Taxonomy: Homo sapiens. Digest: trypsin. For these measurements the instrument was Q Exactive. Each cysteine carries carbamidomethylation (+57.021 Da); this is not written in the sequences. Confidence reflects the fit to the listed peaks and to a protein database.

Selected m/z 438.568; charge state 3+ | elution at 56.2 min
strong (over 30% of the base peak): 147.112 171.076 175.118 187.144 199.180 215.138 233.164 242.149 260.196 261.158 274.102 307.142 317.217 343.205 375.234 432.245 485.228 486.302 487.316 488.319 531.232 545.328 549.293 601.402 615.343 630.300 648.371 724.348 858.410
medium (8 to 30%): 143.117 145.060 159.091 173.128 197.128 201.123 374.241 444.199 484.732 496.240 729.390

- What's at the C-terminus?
  Lysine, K.

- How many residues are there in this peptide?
  Residue count: 11.

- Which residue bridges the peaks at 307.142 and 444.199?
  The difference is 137.057, which corresponds to histidine (H), residue mass 137.059.

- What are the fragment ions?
  y1	147.112
a2	187.144
b2-H2O	197.128
b2	215.138
y2	307.142
y3	444.199
y8-H2O++	484.732
y8-NH3++	485.228
y4	531.232
y5	630.300
y7	858.410

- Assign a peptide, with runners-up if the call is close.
  ITLQEVVSHCK
Estimated probability: 99%

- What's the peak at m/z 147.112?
  The peak at m/z 147.112 comes from y1, that is, the last residue (K), charge 1+.

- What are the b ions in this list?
  b2.